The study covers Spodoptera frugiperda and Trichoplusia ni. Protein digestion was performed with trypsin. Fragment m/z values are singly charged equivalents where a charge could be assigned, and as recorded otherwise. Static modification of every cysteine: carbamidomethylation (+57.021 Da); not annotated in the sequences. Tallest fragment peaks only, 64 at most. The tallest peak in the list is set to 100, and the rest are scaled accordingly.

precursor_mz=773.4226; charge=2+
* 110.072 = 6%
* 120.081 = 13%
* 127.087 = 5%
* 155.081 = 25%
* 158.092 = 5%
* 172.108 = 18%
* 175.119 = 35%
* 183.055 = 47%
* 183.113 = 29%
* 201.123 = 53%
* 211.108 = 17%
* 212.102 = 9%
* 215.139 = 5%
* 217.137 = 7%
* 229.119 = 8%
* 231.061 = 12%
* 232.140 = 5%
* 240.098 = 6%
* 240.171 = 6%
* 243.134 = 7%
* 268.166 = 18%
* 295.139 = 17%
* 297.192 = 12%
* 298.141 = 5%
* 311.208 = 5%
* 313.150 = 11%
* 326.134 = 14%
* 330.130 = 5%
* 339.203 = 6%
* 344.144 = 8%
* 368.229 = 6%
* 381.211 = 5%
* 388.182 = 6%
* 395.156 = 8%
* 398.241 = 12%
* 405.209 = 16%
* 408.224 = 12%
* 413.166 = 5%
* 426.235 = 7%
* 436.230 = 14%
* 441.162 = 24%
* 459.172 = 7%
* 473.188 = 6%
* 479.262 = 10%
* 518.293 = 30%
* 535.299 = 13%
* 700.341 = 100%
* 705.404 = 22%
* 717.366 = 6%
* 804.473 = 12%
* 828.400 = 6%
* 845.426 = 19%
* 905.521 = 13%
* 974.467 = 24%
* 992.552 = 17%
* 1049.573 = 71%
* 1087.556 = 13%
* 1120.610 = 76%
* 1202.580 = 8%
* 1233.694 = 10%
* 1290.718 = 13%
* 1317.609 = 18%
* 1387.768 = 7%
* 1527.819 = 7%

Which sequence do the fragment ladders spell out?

From precursor m/z 773.4226 and charge 2+, the neutral mass comes to 1544.831 Da.

For the y series, read from the C-terminus and start from water plus a proton (19.018):
y1 175.119: +156.101 = R
y2 232.140: +57.021 = G
y4 436.230: +204.090 = a gap consistent with F + G
y5 535.299: +99.069 = V
y7 705.404: +170.105 = a gap consistent with A + V, or G + L/I
y8 804.473: +99.069 = V
y9 905.521: +101.048 = T
y10 992.552: +87.031 = S
y11 1049.573: +57.021 = G
y12 1120.610: +71.037 = A
y13 1233.694: +113.084 = L/I
y14 1290.718: +57.024 = G
y15 1387.768: +97.050 = P
Step from the final y ion to the whole peptide (MH+): 158.07 = a gap consistent with A + S, or G + T

Take a proton (1.007) as the start and read the b series from the N-terminus:
b? 313.150: +312.143 = a gap that this step does not resolve
b? 426.235: +113.085 = L/I

Reading, N- to C-terminus: <158.07>PGLAGSTV<170.105>V<204.090>GR (unresolved stretches are given as masses). Leu and Ile weigh the same, so both are written L.

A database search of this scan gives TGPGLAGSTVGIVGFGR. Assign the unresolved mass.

TG accounts for the 158.07 gap (calc. 158.069).
GI accounts for the 170.105 gap (calc. 170.106).
GF accounts for the 204.090 gap (calc. 204.090).
Its calculated mass is 1544.831 Da, and the precursor gives 1544.831.

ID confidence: high
Labelled peaks:
- y1, 175.12
- y2, 232.14
- y4, 436.23
- y5, 535.30
- y7, 705.40
- y8, 804.47
- y9, 905.52
- y10, 992.55
- y11, 1049.57
- y12, 1120.61
- y13, 1233.69
- y14, 1290.72
- y15, 1387.77
- b4, 313.15
- b5, 426.24
- y1-NH3, 158.09
- b4-H2O, 295.14
- b5-H2O, 408.22
- b6-H2O, 479.26
- a5, 398.24
- int(GPG), 212.10
- int(PGL), 268.17
- int(PGLA), 339.20
- F immonium, 120.08